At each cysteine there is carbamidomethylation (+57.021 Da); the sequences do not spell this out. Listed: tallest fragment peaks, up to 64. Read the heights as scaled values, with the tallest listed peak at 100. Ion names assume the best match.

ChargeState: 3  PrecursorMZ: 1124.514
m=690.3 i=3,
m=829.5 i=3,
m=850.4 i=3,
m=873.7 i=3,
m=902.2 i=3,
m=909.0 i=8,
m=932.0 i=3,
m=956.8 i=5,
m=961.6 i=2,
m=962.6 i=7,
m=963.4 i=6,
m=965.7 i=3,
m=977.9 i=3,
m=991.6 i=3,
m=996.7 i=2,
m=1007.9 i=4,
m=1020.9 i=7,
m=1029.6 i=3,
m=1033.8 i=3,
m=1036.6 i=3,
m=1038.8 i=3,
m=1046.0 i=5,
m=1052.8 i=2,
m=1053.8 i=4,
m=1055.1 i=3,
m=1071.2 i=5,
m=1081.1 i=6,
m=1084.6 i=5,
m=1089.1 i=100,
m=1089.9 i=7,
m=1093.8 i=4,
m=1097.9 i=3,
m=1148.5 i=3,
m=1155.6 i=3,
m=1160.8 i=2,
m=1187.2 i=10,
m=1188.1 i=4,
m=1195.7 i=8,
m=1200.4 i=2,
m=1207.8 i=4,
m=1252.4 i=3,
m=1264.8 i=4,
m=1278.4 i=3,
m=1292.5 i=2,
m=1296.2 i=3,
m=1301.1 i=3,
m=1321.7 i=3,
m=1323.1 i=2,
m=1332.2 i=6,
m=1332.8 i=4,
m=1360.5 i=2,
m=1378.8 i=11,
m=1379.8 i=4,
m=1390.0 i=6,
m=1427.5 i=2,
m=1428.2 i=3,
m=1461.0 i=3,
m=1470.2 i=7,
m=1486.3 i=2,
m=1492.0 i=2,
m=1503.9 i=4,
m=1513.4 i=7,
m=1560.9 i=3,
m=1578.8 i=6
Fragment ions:
* 909.0 = y19++
* 1332.8 = y26++
* 1470.2 = y28++
* 1187.2 = y24-H2O++
Best candidate: ESESCDCLQGFQLTHSLGGGTGSGM[+15.9949]GTLLIS[+27.9949]K
Reliability: 15%
Other contenders: ESESCDCLQGFQLTHSLGGGTGSGM[+15.9949]GT[+27.9949]LLISK (10%); ESESCDCLQGFQLTHSLGGGTGS[+27.9949]GM[+15.9949]GTLLISK (5%); other (70%)
Localization is not certain.
Measured neutral mass: 3370.520 Da

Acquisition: Species in the dataset: Mus musculus and Rattus norvegicus. Conditions of this sample: material: brain membrane fraction; treatment: affinity purification with anti-GBRG2; method: Orbitrap Elite, CID top10. Proteolysis: trypsin. Fragmentation type: CID. Fragments were measured at unit resolution, so match them within 0.5 m/z.